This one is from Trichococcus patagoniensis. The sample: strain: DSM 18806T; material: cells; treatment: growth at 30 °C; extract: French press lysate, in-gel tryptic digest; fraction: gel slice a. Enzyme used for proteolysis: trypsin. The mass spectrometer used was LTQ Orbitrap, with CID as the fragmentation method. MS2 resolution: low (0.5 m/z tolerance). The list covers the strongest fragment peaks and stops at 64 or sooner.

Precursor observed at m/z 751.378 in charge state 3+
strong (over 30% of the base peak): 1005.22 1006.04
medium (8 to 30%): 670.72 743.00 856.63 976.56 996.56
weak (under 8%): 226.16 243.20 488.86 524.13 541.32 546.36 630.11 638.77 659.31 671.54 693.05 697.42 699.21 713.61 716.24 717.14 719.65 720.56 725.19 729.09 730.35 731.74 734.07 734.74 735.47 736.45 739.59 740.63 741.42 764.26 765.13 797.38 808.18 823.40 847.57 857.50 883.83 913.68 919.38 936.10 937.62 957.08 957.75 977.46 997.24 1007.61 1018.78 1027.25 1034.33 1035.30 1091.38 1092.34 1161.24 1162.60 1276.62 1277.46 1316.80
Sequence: NKPSNPSPNPKN[Deamidated]GSENKGQTR
Confidence: highly likely
Not ruled out: nothing close
Bonds covered: 5 of 20 | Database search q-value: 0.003 | Residues the ladder does not order: N1-K2, P3-N5, P6-S7, P8-K11, G13-R21
Fragment annotation: 488.86 is y9++, 541.32 is b5, 546.36 is y10++, 670.72 is y19+++, 725.19 is b7, 764.26 is y14++, 856.63 is y16++, 976.56 is y9, 977.46 is y9 isotope, 996.56 is y19-H2O++, 1005.22 is y19++, 1091.38 is y10, 1092.34 is y10 isotope, 1276.62 is b12